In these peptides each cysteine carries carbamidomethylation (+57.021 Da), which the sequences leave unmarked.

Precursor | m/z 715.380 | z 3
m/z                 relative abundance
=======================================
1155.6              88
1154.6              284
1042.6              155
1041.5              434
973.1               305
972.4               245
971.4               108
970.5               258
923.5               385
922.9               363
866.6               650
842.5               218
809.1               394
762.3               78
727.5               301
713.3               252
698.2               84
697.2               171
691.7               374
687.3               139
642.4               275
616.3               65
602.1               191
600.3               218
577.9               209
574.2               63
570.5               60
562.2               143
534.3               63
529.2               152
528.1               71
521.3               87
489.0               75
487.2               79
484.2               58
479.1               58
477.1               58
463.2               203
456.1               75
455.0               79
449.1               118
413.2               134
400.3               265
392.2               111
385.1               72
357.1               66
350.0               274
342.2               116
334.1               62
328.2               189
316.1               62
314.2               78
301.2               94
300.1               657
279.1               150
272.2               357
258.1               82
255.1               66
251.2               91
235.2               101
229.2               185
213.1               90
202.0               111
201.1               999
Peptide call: AEVLDYAVELAQELAEKPR (almost certain)
Modifications: none | Formula: C95H154N24O32 | Monoisotopic mass: 2143.1161 Da | Explained intensity: 64% | Bonds covered: 16 of 18 | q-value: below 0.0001 | Protein: Bacillaene synthase decarboxylase PksI (pksI, P40802) | Protein positions: 183-201 | Protein's organism: Bacillus subtilis | Measured neutral mass: 2143.118 Da | Order taken from the database: A1-E2, P18-R19
Peak identities: 201.1 [b2] | 300.1 [b3] | 866.6 [y15^2+] | 1041.5 [y9] | 809.1 [y14^2+] | 691.7 [y12^2+ or y18^3+] | 922.9 [y16^2+] | 272.2 [y2] | 727.5 [y13^2+] | 1154.6 [y10] | 642.4 [y11^2+] | 400.3 [y3] | 970.5 [y8] | 713.3 [y6] | 972.4 [y17^2+ or b9-H2O] | 600.3 [y5] | 842.5 [y7] | 577.9 [y10^2+] | 1042.6 [y9 iso1] | 529.2 [y4] | 413.2 [b4] | 971.4 [y8 iso1] | 1155.6 [y10 iso1] | 521.3 [y9^2+] | 762.3 [b7] | 255.1 [y2-NH3] | 357.1 [y6^2+]

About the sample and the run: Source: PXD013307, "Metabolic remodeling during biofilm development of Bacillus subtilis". The sample under study is from Bacillus subtilis subsp. subtilis NCIB 3610 = ATCC 6051 = DSM 10. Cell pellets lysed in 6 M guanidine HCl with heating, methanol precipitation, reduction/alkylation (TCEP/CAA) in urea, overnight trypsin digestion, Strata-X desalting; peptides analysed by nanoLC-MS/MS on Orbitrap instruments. Recorded for this sample: strain: NCIB 3610; material: pellicle biofilm cells; time: 28 h. The proteins underwent trypsin digestion. Peptides were fragmented with HCD. Low-resolution MS/MS; allow 0.5 m/z on fragment masses.